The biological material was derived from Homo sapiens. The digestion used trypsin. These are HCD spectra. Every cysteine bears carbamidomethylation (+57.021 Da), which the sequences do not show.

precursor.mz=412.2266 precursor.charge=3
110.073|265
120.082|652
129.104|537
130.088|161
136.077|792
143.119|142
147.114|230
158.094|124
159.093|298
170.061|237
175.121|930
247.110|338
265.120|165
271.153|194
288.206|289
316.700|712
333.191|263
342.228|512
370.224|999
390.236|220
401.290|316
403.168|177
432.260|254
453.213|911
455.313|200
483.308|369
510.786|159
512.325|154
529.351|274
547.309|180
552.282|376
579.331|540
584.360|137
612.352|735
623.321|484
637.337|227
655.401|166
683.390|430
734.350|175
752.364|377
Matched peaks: y1 = 175.12 | y3 = 453.21 | y4 = 552.28 | y5 = 623.32 | y6 = 752.36 | b2 = 271.15 | b3 = 370.22 | b4 = 483.31 | b5 = 612.35 | b6 = 683.39 | y1-NH3 = 158.09 | y6-H2O = 734.35 | b6-H2O++ = 333.19 | a3 = 342.23 | a4 = 455.31 | a5 = 584.36 | immonium Y = 136.08
Rank 1: RNVIEAVYN(+0.98)R
ID confidence: 0.99
Formula: C53H87N17O17
Theoretical neutral mass: 1233.6466 Da
Species: Homo sapiens
Neutral mass: 1233.658 Da